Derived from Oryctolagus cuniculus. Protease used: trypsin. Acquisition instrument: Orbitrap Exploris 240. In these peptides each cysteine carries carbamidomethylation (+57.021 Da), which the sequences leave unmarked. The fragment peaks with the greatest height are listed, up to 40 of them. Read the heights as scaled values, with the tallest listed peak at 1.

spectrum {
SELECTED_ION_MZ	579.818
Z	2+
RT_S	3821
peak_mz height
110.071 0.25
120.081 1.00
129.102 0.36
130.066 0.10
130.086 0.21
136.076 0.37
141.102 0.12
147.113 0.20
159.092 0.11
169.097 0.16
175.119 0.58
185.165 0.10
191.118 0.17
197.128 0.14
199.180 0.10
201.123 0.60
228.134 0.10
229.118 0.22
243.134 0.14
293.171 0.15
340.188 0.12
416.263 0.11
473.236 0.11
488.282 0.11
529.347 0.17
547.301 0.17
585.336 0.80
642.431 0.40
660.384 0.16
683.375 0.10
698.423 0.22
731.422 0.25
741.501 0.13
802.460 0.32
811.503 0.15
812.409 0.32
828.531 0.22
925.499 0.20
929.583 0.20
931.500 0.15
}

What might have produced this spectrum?
GGLEAALSWVR
Estimated confidence: 0.99
Other possibilities: none close

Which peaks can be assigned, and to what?
175.119 y1, 547.301 y4, 660.384 y5, 731.422 y6, 802.460 y7, 931.500 y8, 228.134 b3, 159.092 immonium W
Probable second peptide in the scan: KQSEPLEIILPALER/3 at m/z 579.33, with 473.236 b4, 488.282 y4, 585.336 y5, 683.375 b6, 698.423 y6, 811.503 y7, 925.499 b8